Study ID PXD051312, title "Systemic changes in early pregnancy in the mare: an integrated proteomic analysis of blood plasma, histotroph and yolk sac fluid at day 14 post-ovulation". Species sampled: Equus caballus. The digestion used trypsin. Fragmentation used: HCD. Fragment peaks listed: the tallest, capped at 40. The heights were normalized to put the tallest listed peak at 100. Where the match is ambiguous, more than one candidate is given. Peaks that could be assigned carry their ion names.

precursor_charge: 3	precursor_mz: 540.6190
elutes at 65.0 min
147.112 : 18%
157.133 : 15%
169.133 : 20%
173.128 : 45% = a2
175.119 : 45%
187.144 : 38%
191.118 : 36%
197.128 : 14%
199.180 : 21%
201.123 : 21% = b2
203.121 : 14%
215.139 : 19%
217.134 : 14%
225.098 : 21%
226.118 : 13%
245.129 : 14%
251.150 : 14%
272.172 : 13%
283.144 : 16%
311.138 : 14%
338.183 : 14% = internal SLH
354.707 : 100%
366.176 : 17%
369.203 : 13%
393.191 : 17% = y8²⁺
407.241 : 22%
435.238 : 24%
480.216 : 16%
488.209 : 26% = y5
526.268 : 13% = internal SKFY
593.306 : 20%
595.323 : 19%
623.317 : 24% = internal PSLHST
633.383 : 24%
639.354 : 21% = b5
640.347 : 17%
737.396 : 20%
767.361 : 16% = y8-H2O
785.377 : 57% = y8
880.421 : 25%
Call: ISKFYPVPSLHSTGS
Confidence in the match: 90%
PTMs: none
Error: -0.2 ppm
Share of listed intensity explained: 27%
Observed mass: 1618.835 Da